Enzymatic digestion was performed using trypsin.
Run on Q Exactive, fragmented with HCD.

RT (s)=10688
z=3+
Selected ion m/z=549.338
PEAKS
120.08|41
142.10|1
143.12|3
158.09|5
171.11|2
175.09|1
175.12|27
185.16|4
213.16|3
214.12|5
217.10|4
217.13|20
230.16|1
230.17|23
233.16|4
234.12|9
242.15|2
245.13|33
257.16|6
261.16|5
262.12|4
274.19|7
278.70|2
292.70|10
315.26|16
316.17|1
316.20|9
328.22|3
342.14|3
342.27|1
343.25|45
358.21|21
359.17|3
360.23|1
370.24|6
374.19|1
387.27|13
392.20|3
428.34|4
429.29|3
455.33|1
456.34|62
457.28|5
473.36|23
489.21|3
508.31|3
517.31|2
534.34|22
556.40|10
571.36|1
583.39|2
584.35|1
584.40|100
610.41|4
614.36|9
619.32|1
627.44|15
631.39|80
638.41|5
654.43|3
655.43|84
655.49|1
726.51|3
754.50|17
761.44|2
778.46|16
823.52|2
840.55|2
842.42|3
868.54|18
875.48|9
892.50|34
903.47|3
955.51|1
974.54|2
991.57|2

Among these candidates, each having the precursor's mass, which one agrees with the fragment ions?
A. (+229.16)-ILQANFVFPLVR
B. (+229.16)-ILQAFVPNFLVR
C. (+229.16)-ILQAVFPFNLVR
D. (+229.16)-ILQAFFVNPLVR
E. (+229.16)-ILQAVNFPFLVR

Option E, (+229.16)-ILQAVNFPFLVR. Per candidate, the matched b and y ions number 10 for A, 9 for B, 10 for C, 8 for D and 15 for E.

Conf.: 99%
Assignments:
y_1	175.12
y_2	274.19
y_3	387.27
y_4	534.34
y_5	631.39
y_5++	316.20
y_6	778.46
y_7	892.50
y_8	991.57
b_1	343.25
b_2	456.34
b_3	584.40
b_4	655.43
b_5	754.50
b_6	868.54
y_1-NH3	158.09
y_2-NH3	257.16
y_3-NH3	370.24
y_4-NH3	517.31
y_5-NH3	614.36
y_6-NH3	761.44
y_7-NH3	875.48
y_8-NH3	974.54
b_4-NH3	638.41
a_1	315.26
a_2	428.34
a_3	556.40
a_4	627.44
a_5	726.51
a_6	840.55
internal AV-CO	143.12
internal AV	171.11
internal LV-CO	185.16
internal LV	213.16
internal VN	214.12
internal FP-CO	217.13
internal FL-CO	233.16
internal NF-CO	234.12
internal LQ	242.15
internal FP	245.13
internal FL	261.16
internal NF	262.12
internal PFL	358.21
internal NFP	359.17
internal FLV	360.23
internal FPF	392.20
internal PFLV	457.28
Imm-F	120.08
whole tag	230.17